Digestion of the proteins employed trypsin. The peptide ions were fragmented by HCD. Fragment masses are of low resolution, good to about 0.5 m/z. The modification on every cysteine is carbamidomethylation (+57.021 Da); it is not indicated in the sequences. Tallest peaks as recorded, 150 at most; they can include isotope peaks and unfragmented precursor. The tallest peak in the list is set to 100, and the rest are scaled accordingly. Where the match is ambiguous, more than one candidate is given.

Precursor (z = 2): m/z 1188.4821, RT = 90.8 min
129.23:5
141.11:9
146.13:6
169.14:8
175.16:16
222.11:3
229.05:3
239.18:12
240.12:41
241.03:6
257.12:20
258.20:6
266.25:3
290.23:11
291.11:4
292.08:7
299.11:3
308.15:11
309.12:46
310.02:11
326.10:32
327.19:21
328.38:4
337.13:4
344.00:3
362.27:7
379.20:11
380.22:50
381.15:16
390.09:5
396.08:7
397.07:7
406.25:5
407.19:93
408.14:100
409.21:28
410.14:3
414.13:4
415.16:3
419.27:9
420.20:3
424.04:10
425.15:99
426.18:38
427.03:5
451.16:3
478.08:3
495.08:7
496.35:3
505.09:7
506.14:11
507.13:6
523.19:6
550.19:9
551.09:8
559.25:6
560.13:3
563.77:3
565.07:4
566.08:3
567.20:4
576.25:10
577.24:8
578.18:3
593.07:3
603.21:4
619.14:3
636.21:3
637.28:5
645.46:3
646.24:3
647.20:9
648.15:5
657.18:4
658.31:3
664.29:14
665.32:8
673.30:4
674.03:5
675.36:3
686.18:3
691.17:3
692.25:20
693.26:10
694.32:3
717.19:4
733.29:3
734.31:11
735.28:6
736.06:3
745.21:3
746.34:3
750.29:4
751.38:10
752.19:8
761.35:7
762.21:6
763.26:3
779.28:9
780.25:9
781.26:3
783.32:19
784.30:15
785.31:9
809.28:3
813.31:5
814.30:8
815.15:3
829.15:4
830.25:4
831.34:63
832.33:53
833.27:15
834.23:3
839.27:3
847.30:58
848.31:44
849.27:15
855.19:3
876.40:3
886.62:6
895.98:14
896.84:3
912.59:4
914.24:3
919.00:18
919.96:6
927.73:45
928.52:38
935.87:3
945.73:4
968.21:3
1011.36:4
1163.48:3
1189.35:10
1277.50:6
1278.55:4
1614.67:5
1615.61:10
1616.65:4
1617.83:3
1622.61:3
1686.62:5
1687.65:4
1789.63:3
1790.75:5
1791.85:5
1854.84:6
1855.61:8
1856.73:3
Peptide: QQS(ph)VPAASSYDSPM(ox)PPSMEDR (95%)
Calculated mass: 2374.9447 Da | Cleavages seen: 12 of 20 | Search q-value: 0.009 | Measured neutral mass: 2374.950 Da | Order not fixed by the main ion series: P5-A6, A7-Y10, D11-M14
Ion assignments:
- 425.15: b4-H3PO4
- 407.19: b3-NH3
- 831.34: y7
- 927.73: y17(2+)
- 240.12: b2-NH3
- 426.18: b4-H3PO4 13C
- 326.10: b3-H3PO4
- 257.12: b2
- 175.16: y1
- 664.29: b7-H3PO4
- 239.18: b2-H2O
- 290.23: y2
- 506.14: b4-NH3
- 734.31: y6
- 751.38: b8-H3PO4
- 424.04: b3
- 419.27: y3
- 550.19: y4
- 814.30: y7-NH3
- 665.32: b7-H3PO4 13C
- 396.08: a3
- 505.09: b4-H2O
- 735.28: y6 13C
- 1277.50: y11
- 523.19: b4
- 637.28: y5
- 813.31: y7-H2O
- 1278.55: y11 13C
- 673.30: b6-H2O
- 717.19: y6-NH3
- 603.21: b5-NH3
- 420.20: y3 13C
- 745.21: b7-NH3
- 815.15: y7-NH3 13C
- 691.17: b6
- 229.05: a2